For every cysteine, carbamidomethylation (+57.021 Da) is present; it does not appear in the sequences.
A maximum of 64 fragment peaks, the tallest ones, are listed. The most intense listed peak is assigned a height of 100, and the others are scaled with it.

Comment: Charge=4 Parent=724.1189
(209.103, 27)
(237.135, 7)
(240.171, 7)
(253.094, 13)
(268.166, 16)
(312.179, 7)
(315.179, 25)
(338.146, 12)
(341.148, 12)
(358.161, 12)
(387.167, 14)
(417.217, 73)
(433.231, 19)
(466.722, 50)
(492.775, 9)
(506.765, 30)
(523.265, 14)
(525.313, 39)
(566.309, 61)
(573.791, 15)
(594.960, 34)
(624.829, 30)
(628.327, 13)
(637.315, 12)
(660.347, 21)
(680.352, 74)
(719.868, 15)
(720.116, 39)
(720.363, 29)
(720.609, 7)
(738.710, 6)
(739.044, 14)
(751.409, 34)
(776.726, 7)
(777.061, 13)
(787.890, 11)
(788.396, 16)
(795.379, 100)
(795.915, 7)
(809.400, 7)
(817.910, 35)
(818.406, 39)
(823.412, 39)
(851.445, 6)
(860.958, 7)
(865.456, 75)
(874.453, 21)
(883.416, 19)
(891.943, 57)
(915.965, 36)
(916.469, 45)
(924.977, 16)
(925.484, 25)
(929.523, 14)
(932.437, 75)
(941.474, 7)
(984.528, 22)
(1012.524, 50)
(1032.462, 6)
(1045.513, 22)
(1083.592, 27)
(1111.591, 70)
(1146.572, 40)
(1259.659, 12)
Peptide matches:
#1 ASRPLPENFVHAEWITLHDNPFFR, high, 99%
Modifications: none | Formula: C135H193N37O35 | Theoretical neutral mass: 2892.4460 Da | Mass error: +0.2 ppm | Backbone bonds with an ion: 15 of 23 | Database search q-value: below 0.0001 | From protein: Aminopyrimidine aminohydrolase (Pden_3673, A1B896) | Protein positions: 148-171 | Residues the ladder does not order: A1-R3, P4-L5, P6-E7, E13-W14, P21-R24
Peaks accounted for: 209.103 = internal-HA | 237.135 = internal-VH | 253.094 = internal-HD | 315.179 = b3 | 338.146 = internal-HAE | 341.148 = internal-PEN | 387.167 = internal-AEW | 433.231 = b8++ | 466.722 = y7++ | 506.765 = b9++ | 523.265 = y8++ | 525.313 = b5 | 566.309 = y4 | 573.791 = y9++ | 594.960 = y14+++ | 624.829 = b11++ | 660.347 = b12++ | 680.352 = y5 | 719.868 = p-NH3++++ | 720.116 = p-NH3++++ isotope | 720.363 = p-NH3++++ 2nd isotope | 720.609 = p-NH3++++ 3rd isotope | 738.710 = b19+++ | 739.044 = b19+++ isotope | 751.409 = b7 | 776.726 = b20+++ | 777.061 = b20+++ isotope | 787.890 = y12++ | 788.396 = y12++ isotope | 795.379 = y6 | 809.400 = b14-NH3++ | 817.910 = b14++ | 818.406 = b14++ isotope | 823.412 = y13++ | 865.456 = b8 | 874.453 = b15++ | 891.943 = y14++ | 915.965 = b16-H2O++ | 916.469 = b16-NH3++ | 924.977 = b16++ | 925.484 = b16++ isotope | 932.437 = y7 | 941.474 = y15++ | 984.528 = a9 | 1012.524 = b9 | 1045.513 = y8 | 1083.592 = a10 | 1111.591 = b10 | 1146.572 = y9 | 1259.659 = y10

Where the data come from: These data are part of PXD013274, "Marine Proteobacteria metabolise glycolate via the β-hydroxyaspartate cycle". Sample source (organism): Paracoccus denitrificans PD1222. Protein cleavage by trypsin. Instrument for these spectra: Q Exactive.